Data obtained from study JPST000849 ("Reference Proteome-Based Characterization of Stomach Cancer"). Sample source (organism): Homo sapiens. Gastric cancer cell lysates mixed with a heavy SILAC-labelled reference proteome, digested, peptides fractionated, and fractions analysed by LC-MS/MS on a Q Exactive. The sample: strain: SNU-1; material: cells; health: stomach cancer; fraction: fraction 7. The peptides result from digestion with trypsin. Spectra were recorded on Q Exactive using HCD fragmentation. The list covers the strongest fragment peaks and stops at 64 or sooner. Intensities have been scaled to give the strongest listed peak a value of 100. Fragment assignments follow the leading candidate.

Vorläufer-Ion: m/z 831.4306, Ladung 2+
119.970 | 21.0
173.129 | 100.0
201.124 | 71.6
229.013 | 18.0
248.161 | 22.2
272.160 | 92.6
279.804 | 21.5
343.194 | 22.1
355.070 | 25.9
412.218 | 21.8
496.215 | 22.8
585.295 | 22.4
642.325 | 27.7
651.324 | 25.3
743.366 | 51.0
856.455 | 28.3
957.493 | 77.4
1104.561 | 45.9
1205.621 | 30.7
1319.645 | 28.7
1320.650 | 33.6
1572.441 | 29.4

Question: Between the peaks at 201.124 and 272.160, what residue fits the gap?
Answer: For a gap of 71.036, the match is alanine (A), with residue mass 71.037.

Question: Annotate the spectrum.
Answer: 173.129 is a2, 201.124 is b2, 248.161 is y2, 272.160 is b3, 343.194 is b4, 585.295 is y5, 642.325 is y6, 651.324 is y12-H2O²⁺, 743.366 is y7, 856.455 is y8, 957.493 is y9, 1104.561 is y10, 1205.621 is y11, 1319.645 is y12, 1320.650 is y12 13C

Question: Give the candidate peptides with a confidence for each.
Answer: SLAANTFTITGHAETK (99%)